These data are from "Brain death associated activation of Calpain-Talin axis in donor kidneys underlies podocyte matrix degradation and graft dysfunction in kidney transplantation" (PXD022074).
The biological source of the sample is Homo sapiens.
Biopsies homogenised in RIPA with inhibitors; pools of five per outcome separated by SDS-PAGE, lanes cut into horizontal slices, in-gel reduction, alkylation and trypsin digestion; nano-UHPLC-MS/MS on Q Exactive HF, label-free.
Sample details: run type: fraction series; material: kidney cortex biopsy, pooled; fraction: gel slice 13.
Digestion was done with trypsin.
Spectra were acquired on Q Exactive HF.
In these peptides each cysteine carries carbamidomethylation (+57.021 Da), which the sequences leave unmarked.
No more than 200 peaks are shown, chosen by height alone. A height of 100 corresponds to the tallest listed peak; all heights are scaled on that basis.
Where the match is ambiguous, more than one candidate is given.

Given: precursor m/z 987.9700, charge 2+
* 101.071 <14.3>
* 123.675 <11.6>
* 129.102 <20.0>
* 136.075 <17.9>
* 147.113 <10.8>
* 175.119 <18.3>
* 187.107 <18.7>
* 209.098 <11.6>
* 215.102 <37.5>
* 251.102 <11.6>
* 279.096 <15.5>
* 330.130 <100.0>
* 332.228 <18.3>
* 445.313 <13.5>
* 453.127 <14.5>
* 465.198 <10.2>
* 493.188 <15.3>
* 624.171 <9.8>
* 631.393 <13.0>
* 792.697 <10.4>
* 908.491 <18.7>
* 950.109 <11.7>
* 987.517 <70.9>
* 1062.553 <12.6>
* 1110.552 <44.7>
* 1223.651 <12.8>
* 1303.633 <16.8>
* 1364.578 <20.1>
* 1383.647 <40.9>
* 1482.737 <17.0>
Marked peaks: y1-18 129.102, Imm-Y 136.075, y1 147.113, a2 187.107, b2 215.102, DY-28 internal 251.102, DY internal 279.096, b3 330.130, y3 332.228, y4 445.313, a4 465.198, b4 493.188, y5 631.393, y7 908.491, y9 1110.552, y10 1223.651, y11 1383.647, y12 1482.737
Best match: DVDYVCISDNYWLGKK
Confidence: near certain, 99%
Alternative assignments: n/a
Elemental formula: C89H131N21O28S
Error: +3.1 ppm
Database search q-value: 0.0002
Protein: Cytosolic non-specific dipeptidase (CNDP2, Q96KP4)
Location: 187-202
Measured neutral mass: 1973.925 Da
Order taken from the database: D1-V2, S8-D9, N10-Y11, G14-K15